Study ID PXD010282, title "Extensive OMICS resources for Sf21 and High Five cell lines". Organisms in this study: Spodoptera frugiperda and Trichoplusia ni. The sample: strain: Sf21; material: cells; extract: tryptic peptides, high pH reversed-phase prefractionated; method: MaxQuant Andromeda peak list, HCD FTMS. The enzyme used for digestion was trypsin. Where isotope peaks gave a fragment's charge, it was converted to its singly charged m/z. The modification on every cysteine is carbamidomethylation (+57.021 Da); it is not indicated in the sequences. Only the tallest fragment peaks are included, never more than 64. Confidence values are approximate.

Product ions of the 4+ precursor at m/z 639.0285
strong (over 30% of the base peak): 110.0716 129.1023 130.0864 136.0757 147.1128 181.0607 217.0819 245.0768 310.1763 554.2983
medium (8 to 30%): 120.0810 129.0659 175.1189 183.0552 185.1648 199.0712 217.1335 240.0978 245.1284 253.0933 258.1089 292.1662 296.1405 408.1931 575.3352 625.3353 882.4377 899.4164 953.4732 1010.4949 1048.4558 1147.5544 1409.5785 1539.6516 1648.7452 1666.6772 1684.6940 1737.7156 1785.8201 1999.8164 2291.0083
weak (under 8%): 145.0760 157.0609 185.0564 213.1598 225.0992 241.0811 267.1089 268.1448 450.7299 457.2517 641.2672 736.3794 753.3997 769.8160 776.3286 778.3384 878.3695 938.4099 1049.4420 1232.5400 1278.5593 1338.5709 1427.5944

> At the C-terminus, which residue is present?
K = lysine.

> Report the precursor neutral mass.
A neutral mass of 2552.085 Da follows from (m/z − 1.00728) × 4.

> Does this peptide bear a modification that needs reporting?
No, there is none to report.

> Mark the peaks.
147.11 = y1; 310.18 = y2; 554.30 = y4; 625.34 = y5; 753.40 = y6; 882.44 = y7; 953.47 = y8; 1010.49 = y9; 1147.55 = y10; 1785.82 = y16; 245.08 = b2; 1999.82 = b18; 129.10 = y1-H2O; 130.09 = y1-NH3; 292.17 = y2-H2O; 2291.01 = y20-H2O; 217.08 = a2; 129.07 = GA internal; 217.13 = PF-CO internal; 225.10 = HD-CO internal; 240.10 = EQ-H2O internal; 245.13 = PF internal; 253.09 = HD internal; 258.11 = EQ internal; 267.11 = EH internal; 408.19 = PFY internal; 110.07 = imm H; 120.08 = imm F; 136.08 = imm Y

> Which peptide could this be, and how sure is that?
DEEQEHHDTGIDHGAEQAPFYK [0.99]

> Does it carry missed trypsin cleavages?
The peptide contains none.